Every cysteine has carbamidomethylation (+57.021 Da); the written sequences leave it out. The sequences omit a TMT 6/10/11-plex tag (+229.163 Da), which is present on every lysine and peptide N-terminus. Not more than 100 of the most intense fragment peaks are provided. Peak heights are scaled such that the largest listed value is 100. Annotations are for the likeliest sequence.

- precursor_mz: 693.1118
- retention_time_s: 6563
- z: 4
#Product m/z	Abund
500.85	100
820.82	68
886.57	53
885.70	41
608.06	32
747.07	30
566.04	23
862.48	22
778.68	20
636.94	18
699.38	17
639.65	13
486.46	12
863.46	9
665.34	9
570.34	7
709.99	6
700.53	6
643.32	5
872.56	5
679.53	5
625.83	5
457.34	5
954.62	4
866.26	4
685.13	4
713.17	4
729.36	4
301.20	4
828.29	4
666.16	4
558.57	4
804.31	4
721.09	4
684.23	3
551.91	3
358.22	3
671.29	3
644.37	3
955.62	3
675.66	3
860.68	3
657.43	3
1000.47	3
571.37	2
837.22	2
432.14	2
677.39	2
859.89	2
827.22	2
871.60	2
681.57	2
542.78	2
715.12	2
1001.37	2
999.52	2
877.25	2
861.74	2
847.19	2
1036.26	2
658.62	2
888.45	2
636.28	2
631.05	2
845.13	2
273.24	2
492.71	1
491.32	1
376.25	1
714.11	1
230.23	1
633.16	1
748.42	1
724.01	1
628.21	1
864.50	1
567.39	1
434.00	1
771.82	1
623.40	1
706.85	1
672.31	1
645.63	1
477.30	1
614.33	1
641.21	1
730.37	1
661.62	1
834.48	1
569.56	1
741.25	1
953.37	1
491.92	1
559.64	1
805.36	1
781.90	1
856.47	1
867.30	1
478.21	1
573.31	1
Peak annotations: 643.32 is y5, 608.06 is y8++ +VDK, 665.34 is y9++ +D, 747.07 is y10++ +Y, 820.82 is y11++ +F, 954.62 is y13++ +HM, 636.94 is y13+++, 358.22 is b1 +Q, 457.34 is b2 +V, 570.34 is b3 +L, 699.38 is b4 +E, 862.48 is b5 +Y, 566.04 is b7++ +HM, 639.65 is b8++ +F, 721.09 is b9++ +Y, 778.68 is b10++ +D, 885.70 is b12++ or y12++, 571.37 is b3 iso1, 644.37 is y5 iso1, 700.53 is b4 iso1, 863.46 is b5 iso1
Call: QVLEYHMFYDVDKPGQWR - secure, 99%
PTMs: only the fixed ones
Bonds covered: 10 of 17
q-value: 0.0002
Taxon: Paratrimastix pyriformis
Residues whose order the peaks leave open: H6-M7, V11-K13, P14-R18

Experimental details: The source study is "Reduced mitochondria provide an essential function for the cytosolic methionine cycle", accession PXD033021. Origin (species): Paratrimastix pyriformis. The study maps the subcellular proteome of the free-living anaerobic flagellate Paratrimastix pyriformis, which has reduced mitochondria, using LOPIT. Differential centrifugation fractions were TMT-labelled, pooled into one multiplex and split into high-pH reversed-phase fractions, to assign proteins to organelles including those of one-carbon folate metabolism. Experimental condition: material: cells; tmt channels: differential centrifugation subcellular fractions (LOPIT). Proteins were cut into peptides with trypsin. Which instrument and fragmentation? Orbitrap Fusion and CID. Low-resolution MS/MS; allow 0.5 m/z on fragment masses.